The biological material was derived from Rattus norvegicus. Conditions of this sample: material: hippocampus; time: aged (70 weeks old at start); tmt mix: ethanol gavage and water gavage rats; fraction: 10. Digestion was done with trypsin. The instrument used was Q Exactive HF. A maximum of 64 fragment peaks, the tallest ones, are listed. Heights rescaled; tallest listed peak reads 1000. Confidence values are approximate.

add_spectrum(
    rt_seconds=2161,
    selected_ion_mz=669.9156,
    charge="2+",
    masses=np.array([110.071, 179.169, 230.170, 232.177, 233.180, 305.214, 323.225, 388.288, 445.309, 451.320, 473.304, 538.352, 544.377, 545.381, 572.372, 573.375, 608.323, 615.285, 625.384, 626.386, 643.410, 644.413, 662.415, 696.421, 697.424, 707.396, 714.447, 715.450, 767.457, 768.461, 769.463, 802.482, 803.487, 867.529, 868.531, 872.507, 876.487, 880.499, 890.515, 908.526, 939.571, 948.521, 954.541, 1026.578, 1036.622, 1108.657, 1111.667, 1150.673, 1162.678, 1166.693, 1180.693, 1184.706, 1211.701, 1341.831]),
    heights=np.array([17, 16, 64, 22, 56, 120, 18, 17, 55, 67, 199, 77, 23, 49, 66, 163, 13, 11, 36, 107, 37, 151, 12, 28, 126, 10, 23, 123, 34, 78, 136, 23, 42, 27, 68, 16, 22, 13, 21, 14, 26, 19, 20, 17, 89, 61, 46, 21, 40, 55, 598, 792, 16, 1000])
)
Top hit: (+304.21)-PAVAASSK(+304.21)
Reliability: 0.90
Close rivals: n/a
Error: +0.2 ppm
Share of listed intensity explained: 15%
Bond coverage: 6 of 7
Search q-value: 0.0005
Precursor neutral mass: 1337.817 Da
Annotation: {"305.214": "cleaved tag", "445.309": "a(2)", "451.320": "y(1)", "473.304": "b(2)", "538.352": "y(2)", "544.377": "a(3)", "572.372": "b(3)", "625.384": "y(3)", "643.410": "b(4)", "696.421": "y(4)", "714.447": "b(5)", "767.457": "y(5)"}